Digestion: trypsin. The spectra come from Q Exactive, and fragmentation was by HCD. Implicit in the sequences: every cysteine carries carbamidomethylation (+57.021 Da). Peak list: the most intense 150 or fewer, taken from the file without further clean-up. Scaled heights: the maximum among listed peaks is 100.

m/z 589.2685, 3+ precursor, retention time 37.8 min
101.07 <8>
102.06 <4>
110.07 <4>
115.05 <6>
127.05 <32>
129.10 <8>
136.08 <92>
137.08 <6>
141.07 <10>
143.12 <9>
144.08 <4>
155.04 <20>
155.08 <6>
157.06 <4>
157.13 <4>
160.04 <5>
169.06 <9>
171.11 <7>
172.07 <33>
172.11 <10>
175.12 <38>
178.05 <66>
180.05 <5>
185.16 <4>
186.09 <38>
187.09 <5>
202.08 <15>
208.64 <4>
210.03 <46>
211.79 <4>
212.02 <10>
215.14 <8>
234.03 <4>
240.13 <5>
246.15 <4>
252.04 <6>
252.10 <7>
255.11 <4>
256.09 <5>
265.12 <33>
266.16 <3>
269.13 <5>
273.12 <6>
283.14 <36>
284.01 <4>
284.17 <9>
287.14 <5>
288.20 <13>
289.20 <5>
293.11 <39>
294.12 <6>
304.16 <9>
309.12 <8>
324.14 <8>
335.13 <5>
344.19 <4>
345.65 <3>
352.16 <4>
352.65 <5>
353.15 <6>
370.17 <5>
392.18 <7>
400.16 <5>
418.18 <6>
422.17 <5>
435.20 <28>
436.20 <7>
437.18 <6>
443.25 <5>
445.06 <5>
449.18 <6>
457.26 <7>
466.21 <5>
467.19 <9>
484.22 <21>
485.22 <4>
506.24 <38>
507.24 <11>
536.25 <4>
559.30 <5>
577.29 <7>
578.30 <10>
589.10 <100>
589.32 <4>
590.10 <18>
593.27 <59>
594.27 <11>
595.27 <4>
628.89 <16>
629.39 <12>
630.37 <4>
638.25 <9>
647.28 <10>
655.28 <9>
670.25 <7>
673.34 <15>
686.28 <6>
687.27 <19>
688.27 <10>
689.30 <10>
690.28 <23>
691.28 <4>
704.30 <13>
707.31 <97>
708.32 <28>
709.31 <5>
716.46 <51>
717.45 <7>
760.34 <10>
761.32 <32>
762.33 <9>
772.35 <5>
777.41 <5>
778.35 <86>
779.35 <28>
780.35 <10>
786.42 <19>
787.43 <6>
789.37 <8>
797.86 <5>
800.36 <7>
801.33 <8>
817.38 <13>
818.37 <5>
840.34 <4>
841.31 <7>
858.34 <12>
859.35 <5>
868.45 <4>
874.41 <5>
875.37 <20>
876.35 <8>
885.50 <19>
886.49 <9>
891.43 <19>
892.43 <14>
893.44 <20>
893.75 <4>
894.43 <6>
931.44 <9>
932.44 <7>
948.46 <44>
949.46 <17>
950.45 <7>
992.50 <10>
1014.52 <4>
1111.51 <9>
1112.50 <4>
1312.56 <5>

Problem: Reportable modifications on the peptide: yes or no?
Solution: No reportable modification.

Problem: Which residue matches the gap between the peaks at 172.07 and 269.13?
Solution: The gap is 97.06, which matches proline (P), residue mass 97.05.

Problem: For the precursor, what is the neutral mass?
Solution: The expression (m/z − 1.00728) × 3 evaluates to 1764.784 Da.

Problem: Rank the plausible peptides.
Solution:
1. GNPGQSNYGLANSAMER (99%)

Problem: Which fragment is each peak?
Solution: 707.31 [y6] | 136.08 [imm Y] | 778.35 [y7] | 593.27 [y5] | 948.46 [y9] | 506.24 [y4] | 186.09 [int GQ] | 175.12 [y1] | 283.14 [int PGQ] | 172.07 [b2] | 761.32 [y7-NH3] | 779.35 [y7 isotope] | 435.20 [y3] | 708.32 [y6 isotope] | 690.28 [y6-NH3] | 484.22 [int PGQSN] | 155.04 [b2-NH3] | 875.37 [b9] | 891.43 [y8] | 949.46 [y9 isotope] | 202.08 [int SN] | 892.43 [y8 isotope] | 858.34 [b9-NH3] | 594.27 [y5 isotope] | 507.24 [y4 isotope] | 689.30 [y6-H2O] | 647.28 [int PGQSNY] | 780.35 [y7 2nd isotope] | 760.34 [y7-H2O] | 1111.51 [y10] | 762.33 [y7-NH3 isotope] | 931.44 [y9-NH3] | 304.16 [y2] | 655.28 [b7] | 638.25 [b7-NH3] | 143.12 [int GL-CO] | 309.12 [b4-NH3] | 101.07 [imm Q] | 252.10 [b3-NH3] | 171.11 [int GL] | 436.20 [b5-H2O] | 932.44 [y9-NH3 isotope] | 155.08 [int PG] | 273.12 [int GQS] | 418.18 [y3-NH3] | 437.18 [b5-NH3] | 137.08 [imm Y isotope] | 859.35 [b9-NH3 isotope] | 874.41 [y8-NH3] | 187.09 [int GQ isotope] | 269.13 [b3] | 797.86 [y15²⁺] | 287.14 [y2-NH3] | 370.17 [int PGQS] | 335.13 [int NYG] | 422.17 [int SNYG] | 1112.50 [y10 isotope] | 485.22 [int PGQSN isotope] | 144.08 [a2] | 102.06 [imm E] | 255.11 [int GQS-H2O] | 345.65 [y6-NH3²⁺]